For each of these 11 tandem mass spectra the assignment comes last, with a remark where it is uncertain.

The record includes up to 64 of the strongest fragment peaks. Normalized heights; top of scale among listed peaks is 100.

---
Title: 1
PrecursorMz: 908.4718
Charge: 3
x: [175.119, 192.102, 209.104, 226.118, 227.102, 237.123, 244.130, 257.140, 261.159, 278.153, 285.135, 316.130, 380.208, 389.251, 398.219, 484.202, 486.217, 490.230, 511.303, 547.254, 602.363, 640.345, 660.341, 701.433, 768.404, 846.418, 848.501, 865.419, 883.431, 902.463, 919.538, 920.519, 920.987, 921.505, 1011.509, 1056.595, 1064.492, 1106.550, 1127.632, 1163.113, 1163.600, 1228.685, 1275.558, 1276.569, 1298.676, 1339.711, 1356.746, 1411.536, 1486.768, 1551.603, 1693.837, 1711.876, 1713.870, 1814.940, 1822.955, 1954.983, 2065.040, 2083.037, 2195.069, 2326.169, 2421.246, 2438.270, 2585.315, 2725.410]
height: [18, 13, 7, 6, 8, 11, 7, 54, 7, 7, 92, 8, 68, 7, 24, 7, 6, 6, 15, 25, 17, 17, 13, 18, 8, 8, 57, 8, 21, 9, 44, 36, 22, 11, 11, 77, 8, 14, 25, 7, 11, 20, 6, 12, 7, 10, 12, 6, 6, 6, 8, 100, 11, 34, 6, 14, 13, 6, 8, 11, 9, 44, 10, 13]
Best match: HFLLEQDKPEEQTAHAFVNVLTR picked at isotope +1 (secure)
Explained peaks: 175.119 -> y1 | 209.104 -> internal AH | 227.102 -> internal PE | 244.130 -> internal DK | 257.140 -> a2 | 261.159 -> internal FL | 285.135 -> b2 | 380.208 -> b3-18 | 389.251 -> y3 | 398.219 -> b3 | 484.202 -> internal PEEQ | 486.217 -> internal LEQD | 511.303 -> b4 | 602.363 -> y5 | 640.345 -> b5 | 701.433 -> y6 | 768.404 -> b6 | 848.501 -> y7 | 865.419 -> b7-18 | 883.431 -> b7 | 902.463 -> prec-17^3 | 919.538 -> y8 | 1056.595 -> y9 | 1106.550 -> y19^2 | 1127.632 -> y10 | 1228.685 -> y11 | 1339.711 -> y12-17 | 1356.746 -> y12 | 1711.876 -> y15 | 1822.955 -> y16-17 | 1954.983 -> y17 | 2065.040 -> y18-18 | 2083.037 -> y18 | 2195.069 -> y19-17 | 2421.246 -> y21-17 | 2438.270 -> y21 | 2585.315 -> y22

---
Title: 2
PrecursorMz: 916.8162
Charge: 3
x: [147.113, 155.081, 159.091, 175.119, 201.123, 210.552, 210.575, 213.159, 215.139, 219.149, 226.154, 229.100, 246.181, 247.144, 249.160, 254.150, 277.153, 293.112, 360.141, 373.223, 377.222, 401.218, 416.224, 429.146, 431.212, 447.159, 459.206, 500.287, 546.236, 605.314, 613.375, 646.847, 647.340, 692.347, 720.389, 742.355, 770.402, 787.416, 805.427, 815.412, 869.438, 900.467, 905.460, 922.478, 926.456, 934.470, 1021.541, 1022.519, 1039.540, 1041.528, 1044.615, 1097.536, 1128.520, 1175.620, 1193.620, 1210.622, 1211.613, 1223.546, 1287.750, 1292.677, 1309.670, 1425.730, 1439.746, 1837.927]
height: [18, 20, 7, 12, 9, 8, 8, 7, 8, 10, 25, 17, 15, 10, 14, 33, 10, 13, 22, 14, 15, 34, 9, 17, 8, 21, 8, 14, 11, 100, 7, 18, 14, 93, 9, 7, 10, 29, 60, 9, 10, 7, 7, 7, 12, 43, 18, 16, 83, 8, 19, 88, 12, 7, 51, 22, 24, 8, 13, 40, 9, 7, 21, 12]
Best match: VAN[Deamidated]GLLGDQGLPGVFVLYELSPMMVK (probable)
Explained peaks: 147.113 -> y1 | 155.081 -> internal PG | 201.123 -> internal LS | 213.159 -> internal VL | 219.149 -> internal VF-28 | 229.100 -> internal PM | 246.181 -> y2 | 247.144 -> internal VF | 249.160 -> internal LY-28 | 254.150 -> internal PGV | 277.153 -> internal LY | 293.112 -> internal YE | 360.141 -> internal PMM | 377.222 -> y3 | 401.218 -> internal PGVF | 459.206 -> internal PMMV | 500.287 -> internal PGVFV | 605.314 -> y5 | 692.347 -> y6 | 787.416 -> y7-18 | 805.427 -> y7 | 869.438 -> b9 | 926.456 -> b10 | 934.470 -> y8 | 1021.541 -> b11-18 | 1022.519 -> b11-17 | 1039.540 -> b11 | 1097.536 -> y9 | 1193.620 -> b13 | 1210.622 -> y10 | 1292.677 -> b14 | 1439.746 -> b15

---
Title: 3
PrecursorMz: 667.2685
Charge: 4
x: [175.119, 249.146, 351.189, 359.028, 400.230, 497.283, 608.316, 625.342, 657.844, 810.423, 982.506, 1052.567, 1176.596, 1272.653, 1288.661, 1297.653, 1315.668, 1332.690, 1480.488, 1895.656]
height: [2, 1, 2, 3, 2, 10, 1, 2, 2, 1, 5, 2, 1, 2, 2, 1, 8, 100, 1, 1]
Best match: EDGNEEDKENQGDETQGQQPPQR plus a calcium ion in place of two protons (+37.947 Da), site not determined (uncertain)
Explained peaks: 175.119 -> y1 | 249.146 -> y4^2 | 400.230 -> y3 | 497.283 -> y4 | 608.316 -> y5-17 | 625.342 -> y5 | 810.423 -> y7 | 1480.488 -> b13-18 | 1895.656 -> b17-18

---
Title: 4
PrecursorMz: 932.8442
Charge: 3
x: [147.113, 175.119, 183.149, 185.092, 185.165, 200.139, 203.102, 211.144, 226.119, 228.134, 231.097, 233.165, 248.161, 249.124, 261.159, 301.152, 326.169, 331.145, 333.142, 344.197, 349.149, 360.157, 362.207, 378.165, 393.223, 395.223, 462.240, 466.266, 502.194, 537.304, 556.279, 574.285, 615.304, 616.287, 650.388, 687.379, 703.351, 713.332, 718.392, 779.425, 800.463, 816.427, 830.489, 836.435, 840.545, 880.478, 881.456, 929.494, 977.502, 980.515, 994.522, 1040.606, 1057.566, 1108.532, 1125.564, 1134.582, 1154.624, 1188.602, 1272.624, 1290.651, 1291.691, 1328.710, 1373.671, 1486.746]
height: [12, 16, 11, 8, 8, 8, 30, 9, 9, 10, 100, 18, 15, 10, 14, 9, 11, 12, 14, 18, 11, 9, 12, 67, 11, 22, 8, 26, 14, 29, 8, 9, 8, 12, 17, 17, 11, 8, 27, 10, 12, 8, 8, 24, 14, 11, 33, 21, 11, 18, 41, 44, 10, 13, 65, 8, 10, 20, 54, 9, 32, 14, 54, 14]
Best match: AFKPILAVIQAGGDNLMQEINQNLAK (probable)
Explained peaks: 147.113 -> y1 | 200.139 -> y2-18 | 344.197 -> y6^2 | 687.379 -> y6 | 800.463 -> y7 | 840.545 -> b8 | 929.494 -> y8 | 1057.566 -> y9 | 1188.602 -> y10

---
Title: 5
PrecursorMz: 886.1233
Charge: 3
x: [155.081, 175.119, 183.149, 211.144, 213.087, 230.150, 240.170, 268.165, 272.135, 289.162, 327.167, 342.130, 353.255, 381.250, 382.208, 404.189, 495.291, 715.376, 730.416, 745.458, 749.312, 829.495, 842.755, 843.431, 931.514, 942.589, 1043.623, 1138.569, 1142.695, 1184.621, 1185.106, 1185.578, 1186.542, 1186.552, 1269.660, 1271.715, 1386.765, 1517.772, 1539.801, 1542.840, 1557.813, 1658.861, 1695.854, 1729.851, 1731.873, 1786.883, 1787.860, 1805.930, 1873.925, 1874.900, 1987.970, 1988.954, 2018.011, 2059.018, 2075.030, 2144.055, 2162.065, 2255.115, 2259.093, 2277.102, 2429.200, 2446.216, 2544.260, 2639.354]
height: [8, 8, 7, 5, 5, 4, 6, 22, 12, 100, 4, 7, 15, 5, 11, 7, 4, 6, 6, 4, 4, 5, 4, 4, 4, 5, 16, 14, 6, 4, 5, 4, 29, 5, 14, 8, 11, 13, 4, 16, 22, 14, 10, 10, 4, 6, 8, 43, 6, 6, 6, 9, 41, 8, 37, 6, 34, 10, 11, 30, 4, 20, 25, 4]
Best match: LPGINSGPDFTPSFANLGRPTLN[Deamidated]NR (secure)
Explained peaks: 155.081 -> internal PG | 175.119 -> y1 | 183.149 -> a2 | 211.144 -> b2 | 213.087 -> internal PD | 240.170 -> a3 | 268.165 -> b3 | 272.135 -> y2-17 | 289.162 -> y2 | 353.255 -> a4 | 381.250 -> b4 | 382.208 -> internal PGIN | 404.189 -> y3 | 495.291 -> b5 | 715.376 -> y6 | 1539.801 -> y14-18 | 1557.813 -> y14 | 1658.861 -> y15 | 1805.930 -> y16 | 2018.011 -> y18 | 2075.030 -> y19 | 2144.055 -> y20-18 | 2162.065 -> y20 | 2259.093 -> y21-17 | 2429.200 -> y23-17 | 2446.216 -> y23

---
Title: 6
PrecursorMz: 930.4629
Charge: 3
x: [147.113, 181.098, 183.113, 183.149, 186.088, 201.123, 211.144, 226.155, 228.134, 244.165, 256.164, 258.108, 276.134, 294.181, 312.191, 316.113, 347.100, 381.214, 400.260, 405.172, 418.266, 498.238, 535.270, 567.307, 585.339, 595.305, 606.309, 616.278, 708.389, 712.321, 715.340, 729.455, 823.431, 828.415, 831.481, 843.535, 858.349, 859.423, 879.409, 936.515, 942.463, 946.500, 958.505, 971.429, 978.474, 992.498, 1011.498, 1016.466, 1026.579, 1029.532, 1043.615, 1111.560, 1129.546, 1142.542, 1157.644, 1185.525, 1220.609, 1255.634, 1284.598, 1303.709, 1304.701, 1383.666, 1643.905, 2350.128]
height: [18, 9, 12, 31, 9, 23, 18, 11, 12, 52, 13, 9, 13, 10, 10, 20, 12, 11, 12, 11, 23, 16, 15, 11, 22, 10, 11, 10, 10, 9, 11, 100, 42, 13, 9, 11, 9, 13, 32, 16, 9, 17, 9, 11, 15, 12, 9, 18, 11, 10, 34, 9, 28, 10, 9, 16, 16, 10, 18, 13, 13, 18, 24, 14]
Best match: EVPLTEAQSLAEHYDILC[Carbamidomethyl]AIETSAK picked at isotope +1 (probable) or NSQLDKNSEIFQEVQAVC[Carbamidomethyl]DALGVPK (outside chance)
Explained peaks under the best match: 147.113 -> y1 | 201.123 -> a2 | 535.270 -> y5 | 879.409 -> y8 | 992.498 -> y9 | 1016.466 -> y18-17^2 | 1220.609 -> y11 | 1383.666 -> y12 | 2350.128 -> y21

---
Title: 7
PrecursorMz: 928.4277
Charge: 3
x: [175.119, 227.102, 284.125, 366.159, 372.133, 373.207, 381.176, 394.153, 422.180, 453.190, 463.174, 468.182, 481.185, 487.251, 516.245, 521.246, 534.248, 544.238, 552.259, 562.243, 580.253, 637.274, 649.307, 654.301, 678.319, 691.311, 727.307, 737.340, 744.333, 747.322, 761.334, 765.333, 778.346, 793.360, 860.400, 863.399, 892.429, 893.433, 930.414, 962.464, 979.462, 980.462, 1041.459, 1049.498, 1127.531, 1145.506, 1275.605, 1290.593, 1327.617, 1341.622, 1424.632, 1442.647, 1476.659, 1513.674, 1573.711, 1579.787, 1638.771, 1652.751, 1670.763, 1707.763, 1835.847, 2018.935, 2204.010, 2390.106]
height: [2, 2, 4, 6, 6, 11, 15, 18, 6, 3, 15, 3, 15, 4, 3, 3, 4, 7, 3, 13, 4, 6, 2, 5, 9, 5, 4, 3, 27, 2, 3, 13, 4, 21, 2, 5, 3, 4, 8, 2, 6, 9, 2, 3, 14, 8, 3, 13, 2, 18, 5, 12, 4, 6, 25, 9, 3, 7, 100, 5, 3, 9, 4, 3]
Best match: C[Pyro-carbamidomethyl]LHSVGQPLTGHGDPVSQWPC[Carbamidomethyl]NPEK (favoured)
Explained peaks: 227.102 -> internal PE | 366.159 -> a3 | 372.133 -> internal PC[Carbamidomethyl]N | 373.207 -> y3 | 394.153 -> b3 | 453.190 -> a4 | 463.174 -> b4-18 | 481.185 -> b4 | 487.251 -> y4 | 552.259 -> a5 | 562.243 -> b5-18 | 580.253 -> b5 | 637.274 -> b6 | 727.307 -> y6-17 | 737.340 -> a7 | 744.333 -> y6 | 747.322 -> b7-18 | 765.333 -> b7 | 863.399 -> b17^2 | 930.414 -> y7 | 1145.506 -> y9 | 1327.617 -> b13 | 1341.622 -> y11 | 1424.632 -> b14-18 | 1442.647 -> b14 | 1513.674 -> y13 | 1638.771 -> b16 | 1707.763 -> y15 | 1835.847 -> b18-18 | 2018.935 -> y18 | 2204.010 -> y20 | 2390.106 -> y22

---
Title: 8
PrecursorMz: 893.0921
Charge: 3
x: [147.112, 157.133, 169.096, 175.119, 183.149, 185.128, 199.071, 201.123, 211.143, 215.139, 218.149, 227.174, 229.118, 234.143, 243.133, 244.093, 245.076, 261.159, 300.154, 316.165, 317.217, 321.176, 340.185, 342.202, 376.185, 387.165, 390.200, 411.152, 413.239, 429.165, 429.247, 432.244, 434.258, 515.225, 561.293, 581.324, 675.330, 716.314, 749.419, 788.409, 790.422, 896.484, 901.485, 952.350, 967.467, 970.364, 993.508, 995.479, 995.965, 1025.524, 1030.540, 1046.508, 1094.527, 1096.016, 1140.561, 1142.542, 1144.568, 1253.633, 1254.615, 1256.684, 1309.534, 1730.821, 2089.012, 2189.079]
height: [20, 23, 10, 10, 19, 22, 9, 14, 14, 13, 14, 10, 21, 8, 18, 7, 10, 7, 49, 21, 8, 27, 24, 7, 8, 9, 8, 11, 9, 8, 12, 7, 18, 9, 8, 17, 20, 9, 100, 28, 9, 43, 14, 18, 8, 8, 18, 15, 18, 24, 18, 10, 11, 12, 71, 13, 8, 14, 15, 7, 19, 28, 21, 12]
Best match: ESETFSDSSPIEIIDEFPAFISSK picked at isotope +2 (secure)
Explained peaks: 147.112 -> y1 | 199.071 -> b2-18 | 234.143 -> y2 | 316.165 -> internal FPA | 321.176 -> y3 | 340.185 -> internal PIE | 342.202 -> internal IID | 429.165 -> b4-18 | 429.247 -> internal PAFI | 434.258 -> y4 | 581.324 -> y5 | 749.419 -> y7 | 896.484 -> y8 | 952.350 -> b9-18 | 970.364 -> b9 | 1025.524 -> y9 | 1140.561 -> y10 | 1253.633 -> y11 | 1309.534 -> b12

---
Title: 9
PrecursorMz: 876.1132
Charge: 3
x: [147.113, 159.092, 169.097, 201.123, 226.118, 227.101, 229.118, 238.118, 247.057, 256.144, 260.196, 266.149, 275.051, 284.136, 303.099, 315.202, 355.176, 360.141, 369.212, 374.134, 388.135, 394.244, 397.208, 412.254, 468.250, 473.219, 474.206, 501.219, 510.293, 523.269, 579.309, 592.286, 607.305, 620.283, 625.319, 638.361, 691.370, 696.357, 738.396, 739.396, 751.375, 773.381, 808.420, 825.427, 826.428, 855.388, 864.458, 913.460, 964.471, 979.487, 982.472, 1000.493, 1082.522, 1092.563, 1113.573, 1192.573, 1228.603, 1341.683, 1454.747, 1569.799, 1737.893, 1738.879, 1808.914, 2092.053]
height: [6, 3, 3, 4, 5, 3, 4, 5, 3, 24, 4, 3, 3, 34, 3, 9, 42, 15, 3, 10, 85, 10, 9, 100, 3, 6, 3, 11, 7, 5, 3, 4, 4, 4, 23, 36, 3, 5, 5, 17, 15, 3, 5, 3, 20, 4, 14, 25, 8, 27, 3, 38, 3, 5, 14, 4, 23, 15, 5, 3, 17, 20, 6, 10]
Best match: C[Carbamidomethyl]M[Oxidation]LLPWAPADLLDLSSSTPEPPAK picked at isotope +1 (uncertain) or C[Carbamidomethyl]MLLPW[Oxidation]APADLLDLSSSTPEPPAK picked at isotope +1 (outside chance)
Explained peaks under the best match: 147.113 -> y1 | 159.092 -> W immonium | 169.097 -> internal AP | 201.123 -> y2-17 | 227.101 -> internal PE | 229.118 -> internal DL | 256.144 -> internal PW-28 | 266.149 -> internal PPA | 284.136 -> internal PW | 315.202 -> y3 | 355.176 -> internal PWA | 394.244 -> y4-18 | 397.208 -> internal PADL | 412.254 -> y4 | 510.293 -> internal PADLL | 523.269 -> internal PWAPA | 625.319 -> internal PADLLD | 739.396 -> y7 | 808.420 -> y8-18 | 826.428 -> y8 | 913.460 -> y9 | 1000.493 -> y10 | 1113.573 -> y11 | 1228.603 -> y12 | 1341.683 -> y13 | 1569.799 -> y15 | 1737.893 -> y17 | 1808.914 -> y18 | 2092.053 -> y20

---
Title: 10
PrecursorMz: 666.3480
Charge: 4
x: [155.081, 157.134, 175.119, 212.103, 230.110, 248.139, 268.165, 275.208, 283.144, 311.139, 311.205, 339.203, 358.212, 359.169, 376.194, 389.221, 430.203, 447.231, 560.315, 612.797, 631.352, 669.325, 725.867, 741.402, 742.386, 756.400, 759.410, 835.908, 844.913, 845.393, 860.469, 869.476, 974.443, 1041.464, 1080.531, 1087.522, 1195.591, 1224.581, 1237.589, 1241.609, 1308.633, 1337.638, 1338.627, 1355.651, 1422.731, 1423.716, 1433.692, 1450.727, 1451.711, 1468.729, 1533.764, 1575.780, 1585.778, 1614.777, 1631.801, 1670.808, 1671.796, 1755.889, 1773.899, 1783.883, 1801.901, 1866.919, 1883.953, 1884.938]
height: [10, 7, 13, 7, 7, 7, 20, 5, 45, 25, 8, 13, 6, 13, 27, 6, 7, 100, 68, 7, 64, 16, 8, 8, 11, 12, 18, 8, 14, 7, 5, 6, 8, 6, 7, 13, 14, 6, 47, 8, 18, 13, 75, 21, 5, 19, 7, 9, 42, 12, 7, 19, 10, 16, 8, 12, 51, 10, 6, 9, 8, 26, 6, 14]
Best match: QFLSTHYNLHNLYGLTQAIASNR picked at isotope +1 (secure)
Explained peaks: 175.119 -> y1 | 248.139 -> a2 | 359.169 -> y3-17 | 376.194 -> y3 | 389.221 -> b3 | 430.203 -> y4-17 | 447.231 -> y4 | 560.315 -> y5 | 612.797 -> b10-17^2 | 631.352 -> y6 | 669.325 -> b11-18^2 | 725.867 -> b12-18^2 | 741.402 -> y7-18 | 742.386 -> y7-17 | 759.410 -> y7 | 835.908 -> b14-18^2 | 844.913 -> b14^2 | 974.443 -> b8-17 | 1087.522 -> b9-17 | 1224.581 -> b10-17 | 1241.609 -> b10 | 1337.638 -> b11-18 | 1338.627 -> b11-17 | 1355.651 -> b11 | 1450.727 -> b12-18 | 1451.711 -> b12-17 | 1468.729 -> b12 | 1614.777 -> b13-17 | 1631.801 -> b13 | 1670.808 -> b14-18 | 1671.796 -> b14-17 | 1773.899 -> a15 | 1783.883 -> b15-18 | 1801.901 -> b15 | 1884.938 -> b16-18

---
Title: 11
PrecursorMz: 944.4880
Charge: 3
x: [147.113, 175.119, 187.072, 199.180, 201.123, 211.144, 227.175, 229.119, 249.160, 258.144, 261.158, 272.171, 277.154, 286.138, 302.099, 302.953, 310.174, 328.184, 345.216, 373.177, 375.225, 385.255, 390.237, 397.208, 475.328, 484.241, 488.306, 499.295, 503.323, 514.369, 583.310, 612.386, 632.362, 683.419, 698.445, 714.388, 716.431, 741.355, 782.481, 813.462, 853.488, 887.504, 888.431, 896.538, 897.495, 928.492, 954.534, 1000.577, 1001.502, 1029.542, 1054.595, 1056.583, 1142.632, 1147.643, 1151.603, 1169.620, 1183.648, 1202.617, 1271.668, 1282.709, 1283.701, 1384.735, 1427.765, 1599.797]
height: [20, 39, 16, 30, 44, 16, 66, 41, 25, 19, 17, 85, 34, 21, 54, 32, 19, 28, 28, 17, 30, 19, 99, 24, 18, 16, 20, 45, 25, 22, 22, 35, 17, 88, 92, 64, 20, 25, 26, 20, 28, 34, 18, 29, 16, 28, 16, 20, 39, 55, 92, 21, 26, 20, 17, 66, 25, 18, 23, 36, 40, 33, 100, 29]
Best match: EVVSSVFSLVN[Deamidated]QC[Carbamidomethyl]VLDGTNVAINIPR (uncertain) or EVVSSVFSLVNQC[Carbamidomethyl]VLDGTNVAINIPR picked at isotope +1 (outside chance) or EVVSSVFSLVNQ[Deamidated]C[Carbamidomethyl]VLDGTNVAINIPR (outside chance)
Explained peaks under the best match: 175.119 -> y1 | 201.123 -> a2 | 229.119 -> b2 | 272.171 -> y2 | 286.138 -> internal LDG | 310.174 -> b3-18 | 328.184 -> b3 | 385.255 -> y3 | 397.208 -> b4-18 | 484.241 -> b5-18 | 499.295 -> y4 | 583.310 -> b6-18 | 612.386 -> y5 | 683.419 -> y6 | 782.481 -> y7 | 896.538 -> y8 | 1029.542 -> b10-18 | 1054.595 -> y10 | 1151.603 -> y11-18 | 1169.620 -> y11 | 1282.709 -> y12

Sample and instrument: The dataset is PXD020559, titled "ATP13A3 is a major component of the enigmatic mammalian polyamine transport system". The sample was prepared from Cricetulus griseus. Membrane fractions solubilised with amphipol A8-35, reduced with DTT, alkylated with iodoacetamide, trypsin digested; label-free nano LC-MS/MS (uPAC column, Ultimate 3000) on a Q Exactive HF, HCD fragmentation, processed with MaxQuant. The proteins had been digested by trypsin. Source instrument: Q Exactive HF. Multiply charged fragments may be listed at their singly charged m/z, since the data were charge-deconvoluted.